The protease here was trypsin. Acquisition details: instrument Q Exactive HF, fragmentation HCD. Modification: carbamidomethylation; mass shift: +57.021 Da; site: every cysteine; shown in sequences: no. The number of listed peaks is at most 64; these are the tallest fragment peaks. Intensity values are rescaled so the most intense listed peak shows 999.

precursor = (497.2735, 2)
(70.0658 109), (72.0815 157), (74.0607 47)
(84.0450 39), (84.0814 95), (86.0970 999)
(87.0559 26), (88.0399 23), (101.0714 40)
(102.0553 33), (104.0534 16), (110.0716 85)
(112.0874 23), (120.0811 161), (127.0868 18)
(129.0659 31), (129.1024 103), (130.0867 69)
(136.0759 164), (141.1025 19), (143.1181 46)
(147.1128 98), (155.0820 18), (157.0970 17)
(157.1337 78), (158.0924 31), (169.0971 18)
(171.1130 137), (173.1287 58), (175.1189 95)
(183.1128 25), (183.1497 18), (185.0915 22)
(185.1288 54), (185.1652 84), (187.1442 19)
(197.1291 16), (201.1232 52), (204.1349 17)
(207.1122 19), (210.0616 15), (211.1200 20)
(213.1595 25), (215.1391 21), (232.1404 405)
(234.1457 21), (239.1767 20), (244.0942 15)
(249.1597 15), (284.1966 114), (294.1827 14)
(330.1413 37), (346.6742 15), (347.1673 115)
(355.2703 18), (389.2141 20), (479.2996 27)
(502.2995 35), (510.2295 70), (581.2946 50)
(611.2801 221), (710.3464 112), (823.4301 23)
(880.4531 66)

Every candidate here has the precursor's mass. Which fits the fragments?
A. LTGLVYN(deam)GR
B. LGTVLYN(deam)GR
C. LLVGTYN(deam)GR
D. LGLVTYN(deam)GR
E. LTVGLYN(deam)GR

It is D, LGLVTYN(deam)GR. b and y ions matched in the spectrum: 6 for A, 7 for B, 6 for C, 10 for D and 6 for E.

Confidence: high, 99%
Annotation: imm. V = 72.0815 | imm. T = 74.0607 | imm. L/I = 86.0970 | imm. R-NH3 = 112.0874 | imm. Y = 136.0759 | a2 = 143.1181 | y1-NH3 = 158.0924 | b2 = 171.1130 | VT-CO internal = 173.1287 | y1 = 175.1189 | VT-H2O internal = 183.1128 | LV-CO internal = 185.1652 | VT internal = 201.1232 | LV internal = 213.1595 | y2 = 232.1404 | b3 = 284.1966 | y3-NH3 = 330.1413 | y6-H2O++ = 346.6742 | y3 = 347.1673 | y4 = 510.2295 | y5 = 611.2801 | y6 = 710.3464 | y7 = 823.4301 | y8 = 880.4531